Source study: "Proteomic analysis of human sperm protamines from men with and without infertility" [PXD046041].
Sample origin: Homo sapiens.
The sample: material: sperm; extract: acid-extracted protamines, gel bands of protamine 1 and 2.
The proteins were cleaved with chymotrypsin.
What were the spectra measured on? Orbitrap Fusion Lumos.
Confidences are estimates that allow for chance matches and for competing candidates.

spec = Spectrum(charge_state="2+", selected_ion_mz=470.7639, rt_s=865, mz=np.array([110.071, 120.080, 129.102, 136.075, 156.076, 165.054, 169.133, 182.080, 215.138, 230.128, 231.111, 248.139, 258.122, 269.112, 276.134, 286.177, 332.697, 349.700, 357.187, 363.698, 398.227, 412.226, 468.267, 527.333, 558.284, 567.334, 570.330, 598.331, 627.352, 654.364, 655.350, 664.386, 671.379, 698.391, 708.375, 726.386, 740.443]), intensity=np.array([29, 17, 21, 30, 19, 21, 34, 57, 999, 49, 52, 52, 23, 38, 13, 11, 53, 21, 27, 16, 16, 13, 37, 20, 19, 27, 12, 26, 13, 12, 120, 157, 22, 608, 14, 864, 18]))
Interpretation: AERIGAGAPV, probability 99%
Modified residues: none
Molecular formula: C40H69N13O13
Precursor error: -0.6 ppm
Bond coverage: 6 of 9
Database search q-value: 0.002
Order taken from the database: A1-E2, I4-A6
Explained peaks:
* 215.14 = y2
* 726.39 = b8
* 698.39 = a8
* 655.35 = b7
* 357.19 = b3
* 598.33 = b6
* 740.44 = y8
* 363.70 = b8^2
* 708.38 = b8-H2O
* 627.35 = a7
* 412.23 = b9^2
* 286.18 = y3